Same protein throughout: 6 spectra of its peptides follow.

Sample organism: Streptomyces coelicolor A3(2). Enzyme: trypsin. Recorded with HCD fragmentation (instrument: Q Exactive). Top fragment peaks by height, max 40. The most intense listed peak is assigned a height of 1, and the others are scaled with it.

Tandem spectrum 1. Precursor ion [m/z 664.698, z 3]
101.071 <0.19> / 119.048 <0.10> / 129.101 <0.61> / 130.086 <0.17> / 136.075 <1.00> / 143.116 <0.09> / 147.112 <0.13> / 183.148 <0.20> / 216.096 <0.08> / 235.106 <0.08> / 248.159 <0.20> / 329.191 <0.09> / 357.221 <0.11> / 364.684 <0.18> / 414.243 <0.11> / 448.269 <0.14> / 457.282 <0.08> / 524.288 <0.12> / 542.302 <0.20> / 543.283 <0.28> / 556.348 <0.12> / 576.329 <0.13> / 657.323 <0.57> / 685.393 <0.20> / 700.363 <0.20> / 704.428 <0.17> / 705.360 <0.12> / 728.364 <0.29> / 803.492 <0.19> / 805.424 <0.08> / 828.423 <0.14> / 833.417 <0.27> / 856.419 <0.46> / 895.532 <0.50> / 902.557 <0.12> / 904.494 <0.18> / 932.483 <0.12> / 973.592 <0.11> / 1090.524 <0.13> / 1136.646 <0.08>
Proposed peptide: RSLGENAQYAVVKNTLTK
Match confidence: confident
Annotation: 147.112 = y1 +K | 248.159 = y2 +T | 576.329 = y5 +NTL | 704.428 = y6 +K | 803.492 = y7 +V | 902.557 = y8 +V | 973.592 = y9 +A | 1136.646 = y10 +Y | 357.221 = b3 +RSL | 414.243 = b4 +G | 543.283 = b5 +E | 657.323 = b6 +N | 728.364 = b7 +A | 364.684 = b7 2+ | 856.419 = b8 +Q | 1090.524 = b10 +YA | 129.101 = y1-H2O | 130.086 = y1-NH3 | 700.363 = b13-NH3 2+ | 828.423 = a8 | 216.096 = NT internal | 235.106 = YA internal | 101.071 = Imm-Q | 136.075 = Imm-Y

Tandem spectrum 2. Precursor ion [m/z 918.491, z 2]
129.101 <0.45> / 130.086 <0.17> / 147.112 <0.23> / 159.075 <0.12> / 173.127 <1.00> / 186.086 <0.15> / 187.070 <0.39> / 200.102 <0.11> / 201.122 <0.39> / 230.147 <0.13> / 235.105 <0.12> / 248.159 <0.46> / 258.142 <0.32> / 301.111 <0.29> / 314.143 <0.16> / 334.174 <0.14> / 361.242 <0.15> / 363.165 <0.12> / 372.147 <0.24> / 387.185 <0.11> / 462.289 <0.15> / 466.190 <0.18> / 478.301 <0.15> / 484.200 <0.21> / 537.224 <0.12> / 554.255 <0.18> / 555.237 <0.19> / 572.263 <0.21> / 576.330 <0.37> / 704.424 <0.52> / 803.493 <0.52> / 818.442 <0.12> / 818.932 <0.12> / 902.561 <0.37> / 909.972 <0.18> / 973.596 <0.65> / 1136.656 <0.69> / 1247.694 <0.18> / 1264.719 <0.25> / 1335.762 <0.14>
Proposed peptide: SLGENAQYAVVKNTLTK
Match confidence: confident
Annotation: 147.112 = y1 +K | 248.159 = y2 +T | 361.242 = y3 +L | 462.289 = y4 +T | 576.330 = y5 +N | 704.424 = y6 +K | 803.493 = y7 +V | 902.561 = y8 +V | 973.596 = y9 +A | 1136.656 = y10 +Y | 1264.719 = y11 +Q | 1335.762 = y12 +A | 201.122 = b2 +SL | 258.142 = b3 +G | 387.185 = b4 +E | 572.263 = b6 +NA | 129.101 = y1-H2O | 130.086 = y1-NH3 | 478.301 = y9-H2O 2+ | 1247.694 = y11-NH3 | 484.200 = b5-NH3 | 554.255 = b6-H2O | 555.237 = b6-NH3 | 173.127 = a2 | 230.147 = a3 | 909.972 = parent-NH3 2+ | 159.075 = GE-CO internal | 186.086 = NA internal | 187.070 = GE internal | 200.102 = AQ internal | 235.105 = YA internal | 301.111 = GEN internal | 314.143 = NAQ internal | 334.174 = YAV internal | 363.165 = AQY internal | 372.147 = GENA internal

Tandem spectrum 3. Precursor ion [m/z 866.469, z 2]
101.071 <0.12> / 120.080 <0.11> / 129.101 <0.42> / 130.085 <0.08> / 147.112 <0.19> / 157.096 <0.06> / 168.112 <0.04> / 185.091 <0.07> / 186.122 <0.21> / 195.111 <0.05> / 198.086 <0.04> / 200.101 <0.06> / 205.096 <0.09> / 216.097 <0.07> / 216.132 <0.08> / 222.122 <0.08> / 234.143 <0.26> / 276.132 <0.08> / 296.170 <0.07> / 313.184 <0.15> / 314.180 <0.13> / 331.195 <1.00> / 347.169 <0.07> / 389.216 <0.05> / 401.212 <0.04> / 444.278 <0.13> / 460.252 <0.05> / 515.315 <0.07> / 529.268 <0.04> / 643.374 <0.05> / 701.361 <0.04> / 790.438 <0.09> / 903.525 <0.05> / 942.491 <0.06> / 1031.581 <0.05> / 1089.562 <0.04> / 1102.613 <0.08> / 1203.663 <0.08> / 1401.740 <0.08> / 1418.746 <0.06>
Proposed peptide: GKQSQTAQLFQALPSK
Match confidence: confident
Annotation: 147.112 = y1 +K | 234.143 = y2 +S | 331.195 = y3 +P | 444.278 = y4 +L | 515.315 = y5 +A | 643.374 = y6 +Q | 790.438 = y7 +F | 903.525 = y8 +L | 1031.581 = y9 +Q | 1102.613 = y10 +A | 1203.663 = y11 +T | 1418.746 = y13 +SQ | 186.122 = b2 +GK | 314.180 = b3 +Q | 401.212 = b4 +S | 529.268 = b5 +Q | 942.491 = b9 | 1089.562 = b10 +F | 1401.740 = b13 +QAL | 129.101 = y1-H2O | 130.085 = y1-NH3 | 216.132 = y2-H2O | 313.184 = y3-H2O | 168.112 = b2-H2O | 296.170 = b3-H2O | 157.096 = PS-CO internal | 185.091 = PS internal | 198.086 = QS-H2O internal | 200.101 = AQ internal | 216.097 = QS internal | 276.132 = FQ internal | 347.169 = FQA internal | 389.216 = QLF internal | 460.252 = AQLF internal | 101.071 = Imm-Q | 120.080 = Imm-F

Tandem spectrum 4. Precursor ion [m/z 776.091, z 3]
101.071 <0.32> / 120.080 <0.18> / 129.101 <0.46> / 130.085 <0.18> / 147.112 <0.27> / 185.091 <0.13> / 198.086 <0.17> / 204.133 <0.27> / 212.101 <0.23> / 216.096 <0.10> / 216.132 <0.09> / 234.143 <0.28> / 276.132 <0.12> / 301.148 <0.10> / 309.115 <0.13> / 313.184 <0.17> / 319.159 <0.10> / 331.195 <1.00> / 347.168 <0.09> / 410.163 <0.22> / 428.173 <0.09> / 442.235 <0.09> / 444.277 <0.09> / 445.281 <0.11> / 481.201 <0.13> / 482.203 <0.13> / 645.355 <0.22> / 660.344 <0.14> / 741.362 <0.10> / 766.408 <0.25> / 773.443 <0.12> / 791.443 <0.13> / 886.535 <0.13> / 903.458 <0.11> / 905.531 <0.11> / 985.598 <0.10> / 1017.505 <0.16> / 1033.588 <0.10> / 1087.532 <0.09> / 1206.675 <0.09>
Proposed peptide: GLRDFAKDNPNLVIKGGVLDGK
Match confidence: probable
Annotation: 147.112 = y1 +K | 204.133 = y2 +G | 319.159 = y3 +D | 645.355 = y7 | 773.443 = y8 +K | 886.535 = y9 +I | 985.598 = y10 +V | 442.235 = b4 | 660.344 = b6 +FA | 903.458 = b8 +KD | 1017.505 = b9 +N | 129.101 = y1-H2O | 130.085 = y1-NH3 | 301.148 = y3-H2O | 120.080 = Imm-F

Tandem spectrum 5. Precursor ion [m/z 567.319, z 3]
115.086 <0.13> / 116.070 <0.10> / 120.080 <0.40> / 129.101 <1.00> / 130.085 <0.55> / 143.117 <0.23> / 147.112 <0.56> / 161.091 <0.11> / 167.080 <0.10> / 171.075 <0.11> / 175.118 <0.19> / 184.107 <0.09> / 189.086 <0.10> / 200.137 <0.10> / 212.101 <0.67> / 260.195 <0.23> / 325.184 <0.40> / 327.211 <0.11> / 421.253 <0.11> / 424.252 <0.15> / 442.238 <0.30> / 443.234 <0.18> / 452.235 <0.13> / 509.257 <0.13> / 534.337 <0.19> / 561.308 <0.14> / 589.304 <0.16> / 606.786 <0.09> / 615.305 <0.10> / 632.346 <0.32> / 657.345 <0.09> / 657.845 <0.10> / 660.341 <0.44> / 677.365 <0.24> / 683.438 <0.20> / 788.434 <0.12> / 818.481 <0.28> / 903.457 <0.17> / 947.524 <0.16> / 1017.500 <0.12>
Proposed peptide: GLRDFAKDNPNLVIK
Match confidence: confident
Annotation: 147.112 = y1 +K | 260.195 = y2 +I | 683.438 = y6 | 327.211 = b3 +GLR | 442.238 = b4 +D | 589.304 = b5 +F | 660.341 = b6 +A | 788.434 = b7 +K | 903.457 = b8 +D | 452.235 = b8 2+ | 1017.500 = b9 +N | 509.257 = b9 2+ | 129.101 = y1-H2O | 130.085 = y1-NH3 | 143.117 = a2 | 632.346 = a6 | 561.308 = parent-H2O 3+ | 184.107 = NP-CO internal | 200.137 = AK internal | 212.101 = NP internal | 325.184 = PNL internal | 424.252 = PNLV internal | 120.080 = Imm-F

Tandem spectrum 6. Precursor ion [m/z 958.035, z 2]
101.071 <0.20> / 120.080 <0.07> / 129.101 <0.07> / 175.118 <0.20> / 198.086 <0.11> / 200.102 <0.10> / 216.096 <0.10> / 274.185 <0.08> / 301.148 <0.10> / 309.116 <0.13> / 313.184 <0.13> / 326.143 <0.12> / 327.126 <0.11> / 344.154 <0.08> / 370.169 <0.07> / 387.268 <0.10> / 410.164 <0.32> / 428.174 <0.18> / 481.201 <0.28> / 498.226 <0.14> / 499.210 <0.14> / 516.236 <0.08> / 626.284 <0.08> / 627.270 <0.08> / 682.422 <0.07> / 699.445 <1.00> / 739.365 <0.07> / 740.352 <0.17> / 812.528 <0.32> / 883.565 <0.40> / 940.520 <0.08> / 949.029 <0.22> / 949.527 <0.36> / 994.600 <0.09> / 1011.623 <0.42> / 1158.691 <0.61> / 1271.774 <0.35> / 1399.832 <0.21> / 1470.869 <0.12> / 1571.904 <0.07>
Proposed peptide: QSQTAQLFQALPSKLVR
Match confidence: confident
Annotation: 175.118 = y1 +R | 274.185 = y2 +V | 387.268 = y3 +L | 699.445 = y6 +PSK | 812.528 = y7 +L | 883.565 = y8 +A | 1011.623 = y9 +Q | 1158.691 = y10 +F | 1271.774 = y11 +L | 1399.832 = y12 +Q | 1470.869 = y13 +A | 1571.904 = y14 +T | 216.096 = b2 +QS | 344.154 = b3 +Q | 516.236 = b5 +TA | 682.422 = y6-NH3 | 994.600 = y9-NH3 | 198.086 = b2-H2O | 326.143 = b3-H2O | 327.126 = b3-NH3 | 428.174 = b4-NH3 | 498.226 = b5-H2O | 499.210 = b5-NH3 | 626.284 = b6-H2O | 627.270 = b6-NH3 | 739.365 = b7-H2O | 740.352 = b7-NH3 | 101.071 = a1 | 949.029 = parent-H2O 2+ | 949.527 = parent-NH3 2+ | 200.102 = AQ internal | 301.148 = QTA internal | 313.184 = AQL internal | 120.080 = Imm-F

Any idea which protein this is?
Large ribosomal subunit protein uL10 (rplJ, P41103).

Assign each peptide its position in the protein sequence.
RSLGENAQYAVVKNTLTK (41-58), SLGENAQYAVVKNTLTK (42-58), GLRDFAKDNPNLVIK (92-106), GLRDFAKDNPNLVIKGGVLDGK (92-113), GKQSQTAQLFQALPSK (142-157), QSQTAQLFQALPSKLVR (144-160).

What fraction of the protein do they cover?
Out of 176 residues, 59; that is 34%.